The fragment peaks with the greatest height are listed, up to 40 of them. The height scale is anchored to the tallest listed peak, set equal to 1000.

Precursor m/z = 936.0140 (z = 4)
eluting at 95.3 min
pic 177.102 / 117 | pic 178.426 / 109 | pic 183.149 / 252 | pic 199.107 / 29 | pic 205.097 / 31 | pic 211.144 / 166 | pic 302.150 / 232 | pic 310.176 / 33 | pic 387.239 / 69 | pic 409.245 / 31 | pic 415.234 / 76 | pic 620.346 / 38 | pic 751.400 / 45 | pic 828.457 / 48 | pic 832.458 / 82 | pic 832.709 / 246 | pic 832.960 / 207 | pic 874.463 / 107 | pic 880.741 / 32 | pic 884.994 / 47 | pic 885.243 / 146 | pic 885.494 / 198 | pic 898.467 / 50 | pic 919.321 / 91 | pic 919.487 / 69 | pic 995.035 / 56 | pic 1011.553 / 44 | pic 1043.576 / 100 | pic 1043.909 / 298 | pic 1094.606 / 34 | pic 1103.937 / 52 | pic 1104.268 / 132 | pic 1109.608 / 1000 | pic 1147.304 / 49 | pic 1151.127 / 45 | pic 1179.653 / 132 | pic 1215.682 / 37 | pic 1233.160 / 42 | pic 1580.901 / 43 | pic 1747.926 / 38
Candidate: GFPLPTPARVQLYNVVLQPHQNFLLFGADVVYK
Estimated probability: 0.90
Modified residues: none | Chemical formula: C179H270N44O44 | Monoisotopic mass: 3740.0243 Da | Share of listed intensity explained: 73% | Bond coverage: 12 of 32 | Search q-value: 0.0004 | Protein match: Bactericidal permeability-increasing protein (BPI, P17213) | Residues: 455-487 | Taxon: Homo sapiens | Observed mass: 3740.027 Da | Order not fixed by the main ion series: G1-F2, P5-T6, P7-Y13, N14-V16, L17-Q18, P19-L24, G27-V30, Y32-K33
Annotated peaks:
mz,ion
310.176,y2
409.245,y3
751.400,y7
898.467,y8
1011.553,y9
1747.926,y15
874.463,y15 2+
995.035,y17 2+
1151.127,y20 2+
1043.576,y27 3+
1109.608,y29 3+
1147.304,y30 3+
1179.653,y31 3+
884.994,y31 4+
205.097,b2
302.150,b3
415.234,b4
177.102,a2
387.239,a4
183.149,int PL-CO
199.107,int PT
211.144,int PL
885.243,y31 4+ 13C
885.494,y31 4+ 13C2
1043.909,y27 3+ 13C

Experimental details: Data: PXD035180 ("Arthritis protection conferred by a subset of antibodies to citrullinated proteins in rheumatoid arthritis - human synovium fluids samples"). Sample species: Homo sapiens. Recorded for this sample: material: synovial fluid, immunoprecipitated; clinical group: rheumatoid arthritis. The peptides result from digestion with trypsin. The peptide ions were fragmented by HCD; the mass spectrometer was Orbitrap Fusion Lumos.